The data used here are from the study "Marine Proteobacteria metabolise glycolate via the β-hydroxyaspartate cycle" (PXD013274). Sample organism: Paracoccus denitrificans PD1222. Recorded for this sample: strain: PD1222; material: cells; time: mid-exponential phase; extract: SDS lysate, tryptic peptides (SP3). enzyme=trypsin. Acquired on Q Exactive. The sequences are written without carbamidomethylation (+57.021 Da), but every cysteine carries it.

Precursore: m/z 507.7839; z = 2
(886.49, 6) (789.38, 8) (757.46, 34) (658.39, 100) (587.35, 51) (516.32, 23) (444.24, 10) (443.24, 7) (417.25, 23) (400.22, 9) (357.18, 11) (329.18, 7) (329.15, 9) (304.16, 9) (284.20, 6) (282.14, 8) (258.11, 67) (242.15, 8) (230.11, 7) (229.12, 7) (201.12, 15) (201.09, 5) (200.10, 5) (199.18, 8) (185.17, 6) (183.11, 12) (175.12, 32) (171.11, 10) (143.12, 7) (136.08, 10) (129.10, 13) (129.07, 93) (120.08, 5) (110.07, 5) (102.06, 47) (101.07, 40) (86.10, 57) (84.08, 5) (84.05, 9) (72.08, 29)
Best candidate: GAEVAAVIER - 99%
Modifications: none | Molecular formula: C43H75N13O15 | Calculated monoisotopic mass: 1013.5506 Da | Matched intensity: 87% | Bond coverage: 8 of 9 | Measured neutral mass: 1013.553 Da
Assigned peaks: immonium V (72.08); immonium E-H2O (84.05); immonium L/I (86.10); a2 (101.07); immonium E (102.06); b2 (129.07); VA-CO internal (143.12); VA internal (171.11); y1 (175.12); AE internal (201.09); EV-CO internal (201.12); EV internal (229.12); a3 (230.11); VAA internal (242.15); b3 (258.11); AVI internal (284.20); y2 (304.16); a4 (329.18); b4 (357.18); y3-NH3 (400.22); y3 (417.25); y4 (516.32); y5 (587.35); y6 (658.39); y7 (757.46); y8 (886.49)